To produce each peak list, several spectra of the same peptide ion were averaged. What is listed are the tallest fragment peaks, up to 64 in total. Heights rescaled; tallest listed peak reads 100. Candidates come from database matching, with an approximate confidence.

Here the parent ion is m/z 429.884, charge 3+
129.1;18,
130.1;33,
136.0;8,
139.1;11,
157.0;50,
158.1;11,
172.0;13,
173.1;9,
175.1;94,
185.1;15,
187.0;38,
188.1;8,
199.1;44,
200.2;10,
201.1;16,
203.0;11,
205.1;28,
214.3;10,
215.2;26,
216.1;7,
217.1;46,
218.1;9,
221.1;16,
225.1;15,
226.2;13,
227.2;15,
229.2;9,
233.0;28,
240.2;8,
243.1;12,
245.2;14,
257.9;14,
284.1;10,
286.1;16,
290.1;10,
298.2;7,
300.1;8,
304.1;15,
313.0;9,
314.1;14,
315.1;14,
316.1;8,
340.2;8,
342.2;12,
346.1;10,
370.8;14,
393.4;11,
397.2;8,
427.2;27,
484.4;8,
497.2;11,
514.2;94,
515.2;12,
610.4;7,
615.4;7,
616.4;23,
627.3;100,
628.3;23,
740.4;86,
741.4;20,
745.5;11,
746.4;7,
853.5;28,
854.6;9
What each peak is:
- y2, 290.1
- y3, 427.2
- y3++, 214.3
- y4, 514.2
- y5, 627.3
- y5++, 314.1
- y6, 740.4
- y6++, 370.8
- y7, 853.5
- b3, 304.1
- y1-H2O, 157.0
- y4-NH3, 497.2
- b2-H2O, 185.1
- b3-H2O, 286.1
- y1 or a2, 175.1
- y4 M+1, 515.2
- y5 M+1, 628.3
- y6 M+1, 741.4
- y7 M+1, 854.6
First choice: DSTMIIISHDR
Estimated confidence: confident, 99%
Modified residues: none
Molecular formula: C53H90N16O19S
Share of listed intensity explained: 50%
Bonds covered: 7 of 10
From protein: Probable ATP-binding protein YbiT (ybiT, P0A9U3)
Position in protein: 202-212
Species: Escherichia coli
Residues the ladder does not order: D1-T3, D10-R11

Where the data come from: The sample was taken from Escherichia coli. The technique used to fragment the peptides was HCD. Fragments were measured at unit resolution, so match them within 0.5 m/z.